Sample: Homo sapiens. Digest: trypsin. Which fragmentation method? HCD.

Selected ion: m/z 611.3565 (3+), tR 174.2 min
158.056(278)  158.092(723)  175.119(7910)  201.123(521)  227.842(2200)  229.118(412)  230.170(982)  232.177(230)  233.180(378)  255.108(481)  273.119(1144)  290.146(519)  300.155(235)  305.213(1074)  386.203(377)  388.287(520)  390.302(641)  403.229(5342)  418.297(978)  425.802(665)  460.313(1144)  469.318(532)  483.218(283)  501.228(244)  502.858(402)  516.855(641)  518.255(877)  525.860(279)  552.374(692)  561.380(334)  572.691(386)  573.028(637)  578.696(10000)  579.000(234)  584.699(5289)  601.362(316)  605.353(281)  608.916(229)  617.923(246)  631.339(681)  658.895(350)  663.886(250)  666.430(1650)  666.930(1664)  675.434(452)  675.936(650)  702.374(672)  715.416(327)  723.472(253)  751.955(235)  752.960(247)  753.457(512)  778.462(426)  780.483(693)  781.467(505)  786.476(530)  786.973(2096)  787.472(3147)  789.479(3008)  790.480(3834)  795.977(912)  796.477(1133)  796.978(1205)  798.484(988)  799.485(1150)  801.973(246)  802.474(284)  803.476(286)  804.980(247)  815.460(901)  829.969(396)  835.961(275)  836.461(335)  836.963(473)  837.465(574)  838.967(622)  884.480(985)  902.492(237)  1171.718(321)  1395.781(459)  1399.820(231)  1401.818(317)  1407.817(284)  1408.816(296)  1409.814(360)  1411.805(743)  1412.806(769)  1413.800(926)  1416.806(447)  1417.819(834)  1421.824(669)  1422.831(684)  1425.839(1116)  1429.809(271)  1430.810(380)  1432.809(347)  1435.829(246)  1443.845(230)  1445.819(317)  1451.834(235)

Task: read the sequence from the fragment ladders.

With a charge of 3+, the precursor at m/z 611.3565 amounts to 1831.048 Da as a neutral molecule.

The y ladder begins at 19.018 (water plus a proton) and is read from the C-terminus:
y1 175.119: +156.101 = R
y2 290.146: +115.027 = D
y3 403.229: +113.083 = L/I
y4 518.255: +115.026 = D
y5 631.339: +113.084 = L/I
y6 702.374: +71.035 = A
y7 815.460: +113.086 = L/I
Remainder from the last y ion to MH+: 1016.59 = a gap, not read here

What the steps support is [1016.59 Da]LALDLDR; they leave the rest open. I and L are not distinguished.

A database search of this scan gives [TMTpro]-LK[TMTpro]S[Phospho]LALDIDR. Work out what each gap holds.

1016.59: [TMTpro]-LK[TMTpro]S[Phospho], 1016.592 by calculation
The peptide's calculated mass is 1831.047 Da.

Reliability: almost certain
Interpreted peaks: 578.696: precursor-H3PO4+++, 175.119: y1, 403.229: y3, 666.930: b7-H3PO4++ 13C, 666.430: b7-H3PO4++, 460.313: b3-H3PO4++, 273.119: y2-NH3, 305.213: intact tag, 884.480: y8-H3PO4, 418.297: b1, 1413.800: b7-NH3 13C, 815.460: y7, 518.255: y4, 1412.806: b7-NH3, 1411.805: b7-H2O, 158.092: y1-NH3, 780.483: b9-H3PO4++, 552.374: b5-H3PO4++, 631.339: y5, 702.374: y6, 425.802: b2++, 390.302: a1, 516.855: b4-H3PO4++, 201.123: internal LD-CO, 290.146: y2, 229.118: internal LD, 386.203: y3-NH3, 658.895: y9-H3PO4++, 715.416: b7++, 601.362: b5++, 483.218: y8-NH3++, 605.353: precursor-H2O+++, 501.228: y4-NH3, 300.155: internal ALD, 608.916: b6-H3PO4++